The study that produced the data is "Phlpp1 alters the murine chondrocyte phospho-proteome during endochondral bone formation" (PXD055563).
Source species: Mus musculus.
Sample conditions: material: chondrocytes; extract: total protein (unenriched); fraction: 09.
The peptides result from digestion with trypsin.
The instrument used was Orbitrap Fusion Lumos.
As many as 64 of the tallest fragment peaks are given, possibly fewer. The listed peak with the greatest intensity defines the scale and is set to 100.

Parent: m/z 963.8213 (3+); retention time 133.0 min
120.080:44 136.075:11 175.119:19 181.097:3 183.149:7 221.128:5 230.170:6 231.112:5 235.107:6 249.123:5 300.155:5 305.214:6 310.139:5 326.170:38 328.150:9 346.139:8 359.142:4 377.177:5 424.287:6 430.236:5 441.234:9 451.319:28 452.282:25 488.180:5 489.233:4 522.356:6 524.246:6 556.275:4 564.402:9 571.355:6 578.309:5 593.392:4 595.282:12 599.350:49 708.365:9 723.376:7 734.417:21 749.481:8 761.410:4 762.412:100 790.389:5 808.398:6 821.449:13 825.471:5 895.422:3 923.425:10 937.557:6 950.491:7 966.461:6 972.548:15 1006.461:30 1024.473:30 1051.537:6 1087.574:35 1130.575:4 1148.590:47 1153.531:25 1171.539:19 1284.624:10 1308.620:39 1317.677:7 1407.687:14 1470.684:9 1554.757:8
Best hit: (+304.21)-FFYPLDFTFVC(+57.02)PTEIIAFSDR 99%
Calculated mass: 2888.4420 Da
Matched intensity: 68%
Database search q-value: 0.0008
From protein: Peroxiredoxin-1 (Prdx1, P35700)
Protein's organism: Mus musculus
Measured neutral mass: 2888.442 Da
Cleavage: one end was not made by the enzyme
What each peak is:
m/z 120.080: imm F
m/z 136.075: imm Y
m/z 175.119: y(1)
m/z 221.128: int FT-CO
m/z 231.112: int FT-H2O
m/z 235.107: int FS
m/z 249.123: int FT
m/z 305.214: whole tag
m/z 310.139: int PTE-H2O
m/z 326.170: int PLD
m/z 328.150: int PTE
m/z 377.177: y(3)
m/z 424.287: a(1)
m/z 441.234: int PTEI
m/z 452.282: b(1)
m/z 488.180: int C(+57.02)PTE
m/z 489.233: int YPLD
m/z 524.246: y(4)
m/z 571.355: a(2)
m/z 595.282: y(5)
m/z 599.350: b(2)
m/z 708.365: y(6)
m/z 734.417: a(3)
m/z 762.412: b(3)
m/z 821.449: y(7)
m/z 950.491: y(8)
m/z 972.548: b(5)
m/z 1051.537: y(9)
m/z 1087.574: b(6)
m/z 1130.575: y(10)-H2O
m/z 1148.590: y(10)
m/z 1308.620: y(11)
m/z 1317.677: b(8)-H2O
m/z 1407.687: y(12)
m/z 1554.757: y(13)